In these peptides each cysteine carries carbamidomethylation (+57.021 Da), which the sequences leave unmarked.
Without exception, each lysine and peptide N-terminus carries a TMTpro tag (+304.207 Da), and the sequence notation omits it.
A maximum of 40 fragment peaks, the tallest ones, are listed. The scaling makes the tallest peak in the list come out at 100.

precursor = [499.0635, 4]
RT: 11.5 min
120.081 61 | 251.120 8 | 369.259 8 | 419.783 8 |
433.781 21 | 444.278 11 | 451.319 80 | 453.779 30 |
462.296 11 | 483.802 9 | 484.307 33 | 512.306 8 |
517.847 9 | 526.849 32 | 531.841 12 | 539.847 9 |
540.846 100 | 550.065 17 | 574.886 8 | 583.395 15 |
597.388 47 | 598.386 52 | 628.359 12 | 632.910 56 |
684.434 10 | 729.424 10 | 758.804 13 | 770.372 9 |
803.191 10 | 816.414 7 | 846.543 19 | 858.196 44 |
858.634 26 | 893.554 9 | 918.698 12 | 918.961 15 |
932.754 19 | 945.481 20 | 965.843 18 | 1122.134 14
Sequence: KETLLAMFK
ID confidence: 0.99
Mods: only the fixed ones
Calculated monoisotopic mass: 1992.2263 Da
Precursor mass error: -0.7 ppm
Explained intensity: 53%
Bond coverage: 8 of 8
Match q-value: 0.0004
Protein match: Threonine--tRNA ligase 1, cytoplasmic (TARS1, P26639)
Protein positions: 223-231
Protein's organism: Homo sapiens
Measured neutral mass: 1992.225 Da
Ions assigned: {"451.32": "y1", "598.39": "y2", "729.42": "y3", "369.26": "b1(2+)", "433.78": "b2(2+)", "484.31": "b3(2+)", "540.85": "b4(2+)", "597.39": "b5(2+)", "632.91": "b6(2+)", "531.84": "b4-H2O(2+)", "120.08": "imm(F)"}

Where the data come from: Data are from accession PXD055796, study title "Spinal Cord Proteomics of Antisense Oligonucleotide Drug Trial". In terms of species, the sample is from Homo sapiens. Conditions of this sample: run type: fraction series; material: spinal cord tissue; extract: high-pH reversed-phase peptide fraction; fraction: 54. enzyme=trypsin. Precursors were fragmented using HCD; instrument: Orbitrap Astral.